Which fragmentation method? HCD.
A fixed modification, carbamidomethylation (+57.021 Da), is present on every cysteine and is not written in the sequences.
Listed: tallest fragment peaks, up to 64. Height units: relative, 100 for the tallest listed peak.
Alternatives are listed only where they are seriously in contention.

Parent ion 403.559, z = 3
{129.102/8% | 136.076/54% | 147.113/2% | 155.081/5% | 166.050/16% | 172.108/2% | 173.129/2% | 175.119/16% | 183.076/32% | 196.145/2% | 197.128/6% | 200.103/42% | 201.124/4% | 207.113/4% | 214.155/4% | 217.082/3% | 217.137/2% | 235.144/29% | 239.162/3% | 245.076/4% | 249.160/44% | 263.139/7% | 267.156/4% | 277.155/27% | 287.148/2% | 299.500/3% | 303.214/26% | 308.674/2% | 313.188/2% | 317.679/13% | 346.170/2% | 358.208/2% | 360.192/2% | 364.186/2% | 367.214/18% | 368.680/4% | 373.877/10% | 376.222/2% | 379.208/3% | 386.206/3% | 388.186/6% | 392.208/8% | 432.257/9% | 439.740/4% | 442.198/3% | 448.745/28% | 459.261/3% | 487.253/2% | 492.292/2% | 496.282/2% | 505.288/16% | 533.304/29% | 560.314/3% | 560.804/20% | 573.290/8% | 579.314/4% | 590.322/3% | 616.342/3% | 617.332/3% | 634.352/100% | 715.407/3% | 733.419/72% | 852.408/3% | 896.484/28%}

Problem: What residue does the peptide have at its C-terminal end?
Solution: Arginine (R).

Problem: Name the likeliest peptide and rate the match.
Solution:
  AQIYVTTEKR: almost certain

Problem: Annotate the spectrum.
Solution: 136.076 [imm. Y], 172.108 [a2], 173.129 [int(VT-CO)], 175.119 [y1], 183.076 [b2-NH3], 200.103 [b2], 201.124 [int(VT)], 235.144 [int(YV-CO)], 249.160 [int(IY-CO)], 263.139 [int(YV)], 267.156 [y4++], 277.155 [int(IY)], 299.500 [y7+++], 303.214 [y2], 308.674 [y5-H2O++], 313.188 [b3], 317.679 [y5++], 358.208 [y6-H2O++], 364.186 [int(YVT)], 367.214 [y6++], 376.222 [int(IYV)], 432.257 [y3], 439.740 [y7-H2O++], 448.745 [y7++], 496.282 [y8-H2O++], 505.288 [y8++], 533.304 [y4], 560.314 [y9-H2O++], 560.804 [y9-NH3++], 616.342 [y5-H2O], 634.352 [y5], 715.407 [y6-H2O], 733.419 [y6], 896.484 [y7]